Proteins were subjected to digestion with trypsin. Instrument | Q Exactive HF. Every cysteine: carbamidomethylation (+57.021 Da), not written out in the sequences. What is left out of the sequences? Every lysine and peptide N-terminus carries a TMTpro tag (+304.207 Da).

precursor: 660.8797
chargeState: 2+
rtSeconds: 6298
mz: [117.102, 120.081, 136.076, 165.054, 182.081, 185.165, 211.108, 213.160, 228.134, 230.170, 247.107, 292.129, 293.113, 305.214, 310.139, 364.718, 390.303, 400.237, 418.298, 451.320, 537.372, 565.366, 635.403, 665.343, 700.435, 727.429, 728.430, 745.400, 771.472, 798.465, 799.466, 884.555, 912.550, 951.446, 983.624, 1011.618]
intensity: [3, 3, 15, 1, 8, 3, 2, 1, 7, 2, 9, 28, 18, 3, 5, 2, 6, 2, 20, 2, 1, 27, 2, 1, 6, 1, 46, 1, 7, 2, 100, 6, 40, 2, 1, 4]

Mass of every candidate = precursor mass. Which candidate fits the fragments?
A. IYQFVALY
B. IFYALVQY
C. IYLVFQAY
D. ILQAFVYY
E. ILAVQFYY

Candidate B. In terms of matched b and y ions, the counts are 2 for A, 8 for B, 2 for C, 2 for D and 2 for E.

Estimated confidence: almost certain
Peak assignments: 799.466 = b4 | 728.430 = b3 | 912.550 = b5 | 292.129 = y2-H2O | 565.366 = b2 | 418.298 = b1 | 293.113 = y2-NH3 | 136.076 = imm. Y | 182.081 = y1 | 228.134 = int(VQ) | 771.472 = a4 | 884.555 = a5 | 700.435 = a3 | 390.303 = a1 | 310.139 = y2 | 1011.618 = b6 | 305.214 = tag ion | 185.165 = int(LV-CO) | 120.081 = imm. F | 537.372 = a2 | 213.160 = int(LV) | 983.624 = a6